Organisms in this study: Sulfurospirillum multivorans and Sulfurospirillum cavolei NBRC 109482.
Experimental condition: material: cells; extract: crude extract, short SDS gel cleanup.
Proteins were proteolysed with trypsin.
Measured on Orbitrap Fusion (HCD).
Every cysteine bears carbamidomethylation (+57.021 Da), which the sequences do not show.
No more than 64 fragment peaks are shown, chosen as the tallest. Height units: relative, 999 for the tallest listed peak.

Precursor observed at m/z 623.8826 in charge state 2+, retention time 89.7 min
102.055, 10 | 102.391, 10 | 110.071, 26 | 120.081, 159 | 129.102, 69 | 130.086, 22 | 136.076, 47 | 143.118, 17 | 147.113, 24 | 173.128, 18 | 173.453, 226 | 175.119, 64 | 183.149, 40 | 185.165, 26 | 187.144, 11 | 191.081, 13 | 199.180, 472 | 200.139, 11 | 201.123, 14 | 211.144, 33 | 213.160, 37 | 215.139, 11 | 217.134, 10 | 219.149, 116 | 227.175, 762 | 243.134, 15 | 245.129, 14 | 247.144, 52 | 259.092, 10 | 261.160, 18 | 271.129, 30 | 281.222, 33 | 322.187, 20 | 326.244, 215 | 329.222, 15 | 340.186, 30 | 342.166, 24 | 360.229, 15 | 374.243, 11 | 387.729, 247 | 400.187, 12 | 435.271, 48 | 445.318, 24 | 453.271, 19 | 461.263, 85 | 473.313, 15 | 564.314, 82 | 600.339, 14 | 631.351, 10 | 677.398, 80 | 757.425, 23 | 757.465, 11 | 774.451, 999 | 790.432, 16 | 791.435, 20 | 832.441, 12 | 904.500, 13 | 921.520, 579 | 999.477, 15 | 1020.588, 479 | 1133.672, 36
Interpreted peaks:
175.12  y1
322.19  y2
435.27  y3
564.31  y4
677.40  y5
774.45  y6
387.73  y6^2+
921.52  y7
461.26  y7^2+
1020.59  y8
1133.67  y9
227.18  b2
326.24  b3
473.31  b4
757.43  y6-NH3
904.50  y7-NH3
199.18  a2
445.32  a4
183.15  internal PI-CO
185.17  internal LV-CO
211.14  internal PI
213.16  internal LV
215.14  internal IE-CO
217.13  internal FP-CO
219.15  internal VF-CO
243.13  internal IE
245.13  internal FP
247.14  internal VF
261.16  internal LF
340.19  internal PIE
360.23  internal LVF
453.27  internal PIEL
600.34  internal PIELF
102.06  immonium E
120.08  immonium F
Peptide: LLVFPIELFR (almost certain)
Modifications: none
Bond coverage: 9 of 9
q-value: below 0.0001
Protein: Cyclic AMP receptor-like protein (SMUL_0546, A0AA86AJQ6)
Position in protein: 95-104
Organism: Sulfurospirillum multivorans
Precursor neutral mass: 1245.751 Da